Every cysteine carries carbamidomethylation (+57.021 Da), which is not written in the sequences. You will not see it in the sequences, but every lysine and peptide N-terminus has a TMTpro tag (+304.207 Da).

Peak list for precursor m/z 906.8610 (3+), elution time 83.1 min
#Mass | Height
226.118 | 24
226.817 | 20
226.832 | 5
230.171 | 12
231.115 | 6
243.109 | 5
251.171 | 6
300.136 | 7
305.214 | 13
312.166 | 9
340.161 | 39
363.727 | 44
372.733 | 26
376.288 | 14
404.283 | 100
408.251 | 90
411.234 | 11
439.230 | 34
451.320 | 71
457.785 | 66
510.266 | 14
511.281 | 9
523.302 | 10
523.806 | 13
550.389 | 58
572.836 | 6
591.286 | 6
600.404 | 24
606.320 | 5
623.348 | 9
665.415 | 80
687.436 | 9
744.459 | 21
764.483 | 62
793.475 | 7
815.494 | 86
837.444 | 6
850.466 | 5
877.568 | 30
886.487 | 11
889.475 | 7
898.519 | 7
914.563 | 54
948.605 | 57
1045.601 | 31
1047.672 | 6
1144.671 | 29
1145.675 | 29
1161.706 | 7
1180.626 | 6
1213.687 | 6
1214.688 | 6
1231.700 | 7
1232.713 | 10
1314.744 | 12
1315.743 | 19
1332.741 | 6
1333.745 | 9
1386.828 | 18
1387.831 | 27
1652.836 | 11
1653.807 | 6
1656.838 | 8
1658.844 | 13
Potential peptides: {"VPVSGAVMVSTPQNVALVDVK": "99%"}
PTMs: only the fixed ones
Calculated monoisotopic mass: 2717.5647 Da
Precursor mass error: -1.3 ppm
Explained intensity: 71%
Protein's organism: Bdellovibrio bacteriovorus
Precursor neutral mass: 2717.561 Da
Order not fixed by the main ion series: P2-V3, P12-Q13
Assignments: 226.118 (internal PQ); 231.115 (internal VM); 243.109 (internal QN); 305.214 (cleaved tag); 340.161 (internal PQN); 376.288 (a1); 404.283 (b1); 439.230 (internal PQNV); 451.320 (y1); 510.266 (internal PQNVA); 550.389 (y2); 600.404 (b3); 623.348 (internal PQNVAL); 665.415 (y3); 687.436 (b4); 744.459 (b5); 764.483 (y4); 815.494 (b6); 877.568 (y5); 914.563 (b7); 948.605 (y6); 1045.601 (b8); 1047.672 (y7); 1144.671 (b9); 1145.675 (b9 isotope); 1161.706 (y8); 1213.687 (b10-H2O); 1214.688 (b10-H2O isotope); 1231.700 (b10); 1232.713 (b10 isotope); 1314.744 (b11-H2O); 1315.743 (b11-H2O isotope); 1332.741 (b11); 1333.745 (b11 isotope); 1386.828 (y10); 1387.831 (y10 isotope)

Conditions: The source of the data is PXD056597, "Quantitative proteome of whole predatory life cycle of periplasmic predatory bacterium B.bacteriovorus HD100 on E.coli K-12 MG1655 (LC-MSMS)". Derived from Bdellovibrio bacteriovorus HD100. Proteolytic enzyme: trypsin. The mass spectrometer used for acquisition was Orbitrap Fusion Lumos.